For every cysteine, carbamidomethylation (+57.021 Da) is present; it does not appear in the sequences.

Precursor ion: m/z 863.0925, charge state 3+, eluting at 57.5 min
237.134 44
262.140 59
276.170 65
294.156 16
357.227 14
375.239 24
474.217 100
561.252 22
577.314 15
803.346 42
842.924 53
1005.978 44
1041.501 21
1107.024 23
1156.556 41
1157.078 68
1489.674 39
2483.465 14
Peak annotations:
262.140 y(2)
474.217 y(4)
561.252 y(5)
803.346 y(8)
842.924 y(16)²⁺
1005.978 y(19)²⁺
1041.501 y(20)²⁺
1107.024 y(21)²⁺
1156.556 y(22)²⁺
276.170 b(2)
375.239 b(3)
577.314 b(5)
357.227 b(3)-H2O
Sequence: FKVMAPNDPDRTVTVIGNASPDDK (90%)
PTMs: none
Molecular formula: C111H179N31O38S
Mass error: -7.4 ppm
Share of listed intensity explained: 74%
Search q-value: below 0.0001
From protein: DNA-directed RNA polymerase subunit beta (rpoB, Q8DS46)
Taxon: Streptococcus mutans
Observed mass: 2586.256 Da
Residues whose order the peaks leave open: F1-K2, P6-D8, P9-I16, G17-A19, P21-D22, D23-K24

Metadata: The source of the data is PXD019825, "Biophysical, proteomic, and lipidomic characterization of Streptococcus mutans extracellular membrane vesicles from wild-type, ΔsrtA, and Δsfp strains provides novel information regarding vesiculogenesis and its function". The sample comes from Streptococcus mutans serotype C. Bligh and Dyer protein extraction, trypsin/Lys-C digestion, nanoLC on C18 with a 260 min gradient, Q Exactive HF Orbitrap, label-free, data-dependent acquisition. Recorded for this sample: material: cytoplasmic membrane; medium: Terleckyj defined medium; genotype: srtA deletion. Protease used: trypsin. The peptides were measured on Q Exactive HF.